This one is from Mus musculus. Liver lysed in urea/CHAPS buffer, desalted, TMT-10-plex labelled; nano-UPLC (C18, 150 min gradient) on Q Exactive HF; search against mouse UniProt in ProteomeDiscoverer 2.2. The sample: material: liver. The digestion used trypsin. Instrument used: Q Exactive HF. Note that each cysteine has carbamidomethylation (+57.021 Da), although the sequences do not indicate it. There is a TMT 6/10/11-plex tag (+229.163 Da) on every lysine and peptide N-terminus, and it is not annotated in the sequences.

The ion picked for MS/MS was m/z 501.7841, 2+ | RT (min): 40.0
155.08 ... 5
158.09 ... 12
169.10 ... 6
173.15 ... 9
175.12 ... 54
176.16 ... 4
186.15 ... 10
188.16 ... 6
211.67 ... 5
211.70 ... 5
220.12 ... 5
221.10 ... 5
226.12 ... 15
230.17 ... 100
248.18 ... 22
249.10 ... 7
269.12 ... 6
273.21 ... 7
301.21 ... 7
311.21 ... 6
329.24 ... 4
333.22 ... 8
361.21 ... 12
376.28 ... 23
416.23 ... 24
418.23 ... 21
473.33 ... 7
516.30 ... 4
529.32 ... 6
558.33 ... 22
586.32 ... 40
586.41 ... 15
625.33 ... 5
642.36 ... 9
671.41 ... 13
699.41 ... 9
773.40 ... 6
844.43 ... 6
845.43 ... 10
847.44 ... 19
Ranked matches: {"MGPAIER": "secure"}
Calculated mass: 1001.5531 Da | Mass error: +0.6 ppm | Intensity explained: 57% | Backbone bonds with an ion: 5 of 6 | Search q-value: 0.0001
Fragment matches: 175.12 [y1]; 642.36 [y6]; 361.21 [b1]; 418.23 [b2]; 586.32 [b4]; 699.41 [b5]; 158.09 [y1-NH3]; 625.33 [y6-NH3]; 333.22 [a1]; 558.33 [a4]; 671.41 [a5]; 226.12 [int GPA]; 230.17 [cleaved tag]